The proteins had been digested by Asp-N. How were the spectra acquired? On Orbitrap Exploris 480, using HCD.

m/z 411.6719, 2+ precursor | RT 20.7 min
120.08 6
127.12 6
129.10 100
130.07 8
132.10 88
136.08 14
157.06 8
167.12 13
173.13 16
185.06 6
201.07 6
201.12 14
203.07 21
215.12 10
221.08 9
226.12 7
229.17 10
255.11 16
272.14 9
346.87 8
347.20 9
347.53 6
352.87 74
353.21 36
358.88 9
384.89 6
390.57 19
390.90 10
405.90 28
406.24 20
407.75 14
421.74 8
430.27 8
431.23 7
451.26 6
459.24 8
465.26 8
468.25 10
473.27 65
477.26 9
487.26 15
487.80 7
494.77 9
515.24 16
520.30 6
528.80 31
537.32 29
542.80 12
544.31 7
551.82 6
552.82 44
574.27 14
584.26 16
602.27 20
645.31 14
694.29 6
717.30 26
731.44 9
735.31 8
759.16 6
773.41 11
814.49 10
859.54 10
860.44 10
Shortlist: {"DRWGSDS": 0.90}
Modifications: none
Elemental formula: C33H47N11O14
Monoisotopic mass: 821.3304 Da
Share of listed intensity explained: 14%
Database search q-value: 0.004
Observed mass: 821.329 Da
Order not fixed by the main ion series: D1-R2, W3-G4
Fragment matches: {"y2-H2O": 203.07, "y2": 221.08, "b2-NH3": 255.11, "b2": 272.14, "b4": 515.24, "a5": 574.27, "b5-H2O": 584.26, "b5": 602.27, "b6": 717.30}